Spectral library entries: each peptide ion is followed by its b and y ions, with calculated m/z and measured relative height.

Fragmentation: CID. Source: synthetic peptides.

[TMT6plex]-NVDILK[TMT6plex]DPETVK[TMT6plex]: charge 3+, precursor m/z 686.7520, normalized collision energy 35
[628.884 1.00] b7^2
[802.487 0.37] y5
[750.974 0.09] y9^2
[558.308 0.06] b3
[571.371 0.03] b6^2
[576.392 0.03] y3
[741.932 0.03] b9^2
[376.276 0.02] y1
[784.477 0.02] b5
[344.213 0.01] b1
[637.890 0.01] y7^2
[808.487 0.01] y10^2
[841.990 0.01] b11^2
[858.021 0.01] y11^2
[917.514 0.01] y6

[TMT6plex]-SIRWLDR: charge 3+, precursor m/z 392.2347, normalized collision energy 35
[500.793 1.00] b6^2
[175.119 0.31] y1
[293.697 0.23] b3^2
[373.209 0.22] y5^2
[589.309 0.17] y4
[443.279 0.11] b5^2
[403.230 0.10] y3
[430.286 0.10] b2
[429.751 0.08] y6^2
[290.146 0.06] y2
[317.202 0.03] b1
[295.158 0.01] y4^2

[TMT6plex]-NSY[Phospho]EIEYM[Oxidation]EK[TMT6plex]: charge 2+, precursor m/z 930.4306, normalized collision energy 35
[1045.444 1.00] b6
[376.276 0.67] y1
[815.417 0.64] y4
[803.317 0.50] b4
[1208.507 0.38] b7
[916.401 0.37] b5
[1484.585 0.35] b9
[344.213 0.27] b1
[1057.544 0.26] y6
[944.460 0.25] y5
[505.318 0.24] y2
[1516.648 0.16] y9
[652.354 0.13] y3
[1186.586 0.13] y7
[1355.543 0.12] b8
[431.245 0.08] b2
[593.797 0.08] y7^2
[715.312 0.08] y8^2
[674.275 0.07] b3
[758.828 0.07] y9^2
[1429.616 0.05] y8
[529.276 0.02] y6^2

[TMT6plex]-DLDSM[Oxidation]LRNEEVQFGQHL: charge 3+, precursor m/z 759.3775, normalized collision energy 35
[1004.486 1.00] b15^2
[573.308 0.39] b3
[838.412 0.24] b12^2
[940.456 0.23] b14^2
[911.946 0.19] b13^2
[852.412 0.16] y14^2
[660.340 0.10] b4
[724.848 0.10] b10^2
[269.161 0.09] y2
[601.309 0.09] y5
[774.382 0.09] b11^2
[345.197 0.07] b1
[1190.604 0.07] b8
[807.376 0.06] b5
[828.436 0.06] y7
[454.241 0.04] y4
[729.368 0.04] y6
[909.926 0.04] y15^2
[957.479 0.04] y8
[966.468 0.04] y16^2
[458.281 0.03] b2
[538.784 0.03] b7^2
[595.805 0.03] b8^2
[678.836 0.03] y11^2
[920.460 0.03] b6
[808.896 0.01] y13^2

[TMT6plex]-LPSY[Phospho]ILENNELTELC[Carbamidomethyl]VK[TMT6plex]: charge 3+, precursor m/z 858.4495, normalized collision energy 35
[376.276 1.00] y1
[635.375 0.67] y3
[748.459 0.61] y4
[845.948 0.51] y12^2
[475.344 0.40] y2
[978.549 0.37] y6
[489.778 0.36] y6^2
[877.501 0.22] y5
[883.453 0.22] b5
[1125.579 0.20] b7
[343.254 0.19] b1
[789.406 0.19] y11^2
[1091.633 0.18] y7
[724.884 0.17] y10^2
[996.537 0.17] b6
[1116.047 0.16] y16^2
[770.369 0.13] b4
[1239.622 0.11] b8
[1024.005 0.09] y14^2
[1482.708 0.09] b10
[527.339 0.08] b3
[546.320 0.08] y7^2
[667.863 0.08] y9^2
[610.842 0.07] y8^2
[902.490 0.06] y13^2
[1067.521 0.06] y15^2
[1595.792 0.06] b11
[440.307 0.05] b2
[1353.665 0.05] b9
[374.733 0.04] y4^2
[1220.676 0.02] y8
[1334.719 0.02] y9
[1448.762 0.01] y10
[1696.840 0.01] b12
[1825.882 0.01] b13

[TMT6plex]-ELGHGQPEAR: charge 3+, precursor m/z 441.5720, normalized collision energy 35
[426.210 1.00] y8^2
[472.297 0.68] b2
[539.280 0.47] b8^2
[246.156 0.38] y2
[333.692 0.32] b4^2
[657.331 0.30] y6
[529.318 0.27] b3
[362.203 0.26] b5^2
[600.310 0.07] y5
[397.699 0.06] y7^2
[666.377 0.06] b4
[723.399 0.06] b5
[175.119 0.05] y1
[236.629 0.05] y4^2
[574.799 0.05] b9^2
[851.457 0.05] b6
[359.213 0.04] b1
[375.199 0.03] y3
[474.759 0.03] b7^2
[482.752 0.03] y9^2

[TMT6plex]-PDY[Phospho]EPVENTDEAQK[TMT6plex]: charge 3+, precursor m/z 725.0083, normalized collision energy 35
[685.280 1.00] b3
[1010.443 0.93] b6
[376.276 0.90] y1
[704.414 0.82] y4
[504.334 0.73] y2
[575.371 0.48] y3
[814.322 0.39] b4
[680.351 0.35] y10^2
[1139.486 0.30] b7
[582.291 0.23] y8^2
[819.441 0.22] y5
[1253.529 0.13] b8
[517.769 0.12] y7^2
[460.748 0.08] y6^2
[920.489 0.08] y6
[442.250 0.06] b2
[744.873 0.06] y11^2
[288.189 0.05] y3^2
[1034.532 0.05] y7
[866.387 0.04] y12^2
[911.375 0.04] b5
[1163.574 0.04] y8
[1354.577 0.04] b9
[410.224 0.03] y5^2
[1469.604 0.03] b10
[252.671 0.02] y2^2
[352.711 0.02] y4^2
[923.901 0.02] y13^2
[327.223 0.01] b1

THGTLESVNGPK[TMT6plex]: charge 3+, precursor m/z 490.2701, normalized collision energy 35
[237.168 1.00] y2^2
[473.328 1.00] y2
[470.230 0.67] b9^2
[322.700 0.56] y4^2
[363.674 0.56] b7^2
[498.741 0.56] b10^2
[413.209 0.44] b8^2
[530.350 0.44] y3
[265.679 0.33] y3^2
[376.276 0.33] y1
[644.393 0.33] y4
[726.342 0.33] b7
[825.410 0.33] b8
[639.310 0.22] b6
[239.114 0.11] b2
[415.750 0.11] y6^2